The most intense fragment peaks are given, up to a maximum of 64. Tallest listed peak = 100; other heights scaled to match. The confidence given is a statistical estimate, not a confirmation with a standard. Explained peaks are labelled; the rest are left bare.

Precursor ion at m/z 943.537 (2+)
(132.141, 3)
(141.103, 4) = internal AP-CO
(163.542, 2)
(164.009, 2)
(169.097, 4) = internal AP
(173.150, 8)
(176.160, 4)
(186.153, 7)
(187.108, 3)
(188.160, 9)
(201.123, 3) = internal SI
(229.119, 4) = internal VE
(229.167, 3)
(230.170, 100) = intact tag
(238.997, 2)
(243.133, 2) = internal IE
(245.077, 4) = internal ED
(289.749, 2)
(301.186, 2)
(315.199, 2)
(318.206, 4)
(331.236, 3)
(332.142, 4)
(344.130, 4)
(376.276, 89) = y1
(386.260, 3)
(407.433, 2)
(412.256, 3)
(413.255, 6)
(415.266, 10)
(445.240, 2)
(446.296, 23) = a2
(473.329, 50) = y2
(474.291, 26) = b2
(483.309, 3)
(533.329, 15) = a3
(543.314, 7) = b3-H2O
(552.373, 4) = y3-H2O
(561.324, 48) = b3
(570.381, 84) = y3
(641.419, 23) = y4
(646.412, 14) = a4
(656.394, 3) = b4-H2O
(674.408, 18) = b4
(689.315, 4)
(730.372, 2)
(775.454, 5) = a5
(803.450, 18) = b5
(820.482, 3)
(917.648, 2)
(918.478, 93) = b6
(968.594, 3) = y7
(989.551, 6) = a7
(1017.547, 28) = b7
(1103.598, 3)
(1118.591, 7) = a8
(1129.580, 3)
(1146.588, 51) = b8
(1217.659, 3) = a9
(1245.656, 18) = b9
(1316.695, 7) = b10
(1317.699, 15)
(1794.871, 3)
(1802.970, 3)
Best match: [TMT6plex]-PFSIEDVEVAPPK[TMT6plex]
Probability correct: 0.99
Also possible: none close
Chemical formula: C82[13C]8H142N16[15N]2O25 | Monoisotopic mass: 1885.0603 Da | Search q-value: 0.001 | From protein: All-trans-retinol dehydrogenase [NAD(+)] ADH1B (ADH1B, P00325) | Organism: Homo sapiens | Neutral mass: 1885.059 Da

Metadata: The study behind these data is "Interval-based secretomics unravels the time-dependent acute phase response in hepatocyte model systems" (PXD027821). This sample is of Homo sapiens origin. The sample: material: secretome (cell culture supernatant). For digestion, trypsin was used. The instrument in this experiment was Q Exactive.